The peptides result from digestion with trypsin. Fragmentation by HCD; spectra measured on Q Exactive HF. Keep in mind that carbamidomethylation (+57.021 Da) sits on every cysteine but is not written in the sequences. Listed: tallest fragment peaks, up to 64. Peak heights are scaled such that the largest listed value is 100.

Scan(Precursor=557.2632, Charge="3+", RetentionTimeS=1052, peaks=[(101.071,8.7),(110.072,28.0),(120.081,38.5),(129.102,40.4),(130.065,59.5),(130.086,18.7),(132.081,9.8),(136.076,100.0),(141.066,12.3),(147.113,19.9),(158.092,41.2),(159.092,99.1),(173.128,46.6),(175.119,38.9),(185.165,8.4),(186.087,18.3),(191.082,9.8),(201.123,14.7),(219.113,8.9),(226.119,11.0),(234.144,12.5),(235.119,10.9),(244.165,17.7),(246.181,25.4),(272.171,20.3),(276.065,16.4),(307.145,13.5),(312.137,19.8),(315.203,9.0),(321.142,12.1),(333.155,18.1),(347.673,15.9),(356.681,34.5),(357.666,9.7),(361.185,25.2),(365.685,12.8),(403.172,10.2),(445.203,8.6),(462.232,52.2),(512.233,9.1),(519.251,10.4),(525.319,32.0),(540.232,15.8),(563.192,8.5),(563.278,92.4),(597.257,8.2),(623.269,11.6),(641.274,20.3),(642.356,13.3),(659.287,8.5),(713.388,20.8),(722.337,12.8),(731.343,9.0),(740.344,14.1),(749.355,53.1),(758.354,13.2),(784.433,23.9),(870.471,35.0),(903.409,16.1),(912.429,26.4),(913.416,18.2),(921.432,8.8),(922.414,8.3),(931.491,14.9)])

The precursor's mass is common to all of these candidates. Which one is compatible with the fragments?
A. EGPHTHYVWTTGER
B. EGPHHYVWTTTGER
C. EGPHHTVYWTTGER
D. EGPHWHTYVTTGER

C, namely EGPHHTVYWTTGER. The number of matched b and y ions is 7 for A, 4 for B, 9 for C and 4 for D.

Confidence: 0.99
Matched peaks:
136.076,imm Y
159.092,imm W
563.278,y5
749.355,y6
462.232,y4
173.128,TV-CO internal
158.092,y1-NH3
175.119,y1
110.072,imm H
912.429,y7
361.185,y3
641.274,b6-H2O
903.409,b8-H2O
540.232,b5-H2O
201.123,TV internal
740.344,b7-H2O
758.354,b7
321.142,b6-H2O++
235.119,PH internal
403.172,b4-H2O
731.343,y6-H2O
921.432,b8
445.203,y4-NH3
659.287,b6